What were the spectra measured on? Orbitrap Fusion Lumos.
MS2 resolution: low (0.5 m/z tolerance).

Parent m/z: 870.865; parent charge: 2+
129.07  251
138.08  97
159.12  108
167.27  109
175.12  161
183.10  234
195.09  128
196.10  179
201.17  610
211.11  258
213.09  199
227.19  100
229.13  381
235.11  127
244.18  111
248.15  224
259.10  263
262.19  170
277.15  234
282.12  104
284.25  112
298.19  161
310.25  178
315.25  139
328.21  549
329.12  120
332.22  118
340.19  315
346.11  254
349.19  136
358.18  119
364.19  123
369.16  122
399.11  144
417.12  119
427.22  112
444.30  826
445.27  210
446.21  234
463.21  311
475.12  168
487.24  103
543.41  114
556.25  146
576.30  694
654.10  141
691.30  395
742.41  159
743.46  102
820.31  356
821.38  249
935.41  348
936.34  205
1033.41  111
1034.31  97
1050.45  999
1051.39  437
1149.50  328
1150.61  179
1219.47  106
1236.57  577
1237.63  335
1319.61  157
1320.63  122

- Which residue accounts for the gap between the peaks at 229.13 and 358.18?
  Observed difference: 129.05. Matching residue: glutamate (E). Residue mass: 129.04.

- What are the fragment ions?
  175.12 -> y1 +R, 262.19 -> y2 +S, 349.19 -> y3 +S, 463.21 -> y4 +N, 576.30 -> y5 +I, 820.31 -> y7 +ED, 935.41 -> y8 +D, 1050.45 -> y9 +D, 1149.50 -> y10 +V, 1236.57 -> y11 +S, 229.13 -> b2 +EV, 358.18 -> b3 +E, 244.18 -> y2-H2O, 332.22 -> y3-NH3, 446.21 -> y4-NH3, 1219.47 -> y11-NH3, 211.11 -> b2-H2O, 340.19 -> b3-H2O, 487.24 -> b4-H2O, 201.17 -> a2, 691.30 -> y6 or b6, 936.34 -> y8 isotope, 1051.39 -> y9 isotope, 1150.61 -> y10 isotope, 1237.63 -> y11 isotope

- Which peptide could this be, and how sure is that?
  EVEM[+15.9949]SVDDEDINSSR
Reliability: 0.99

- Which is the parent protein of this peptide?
  Anillin (Anln, Q8K298), residues 544 to 558.

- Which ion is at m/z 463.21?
  m/z 463.21 is y4: the last 4 residues (NSSR), charge 1+.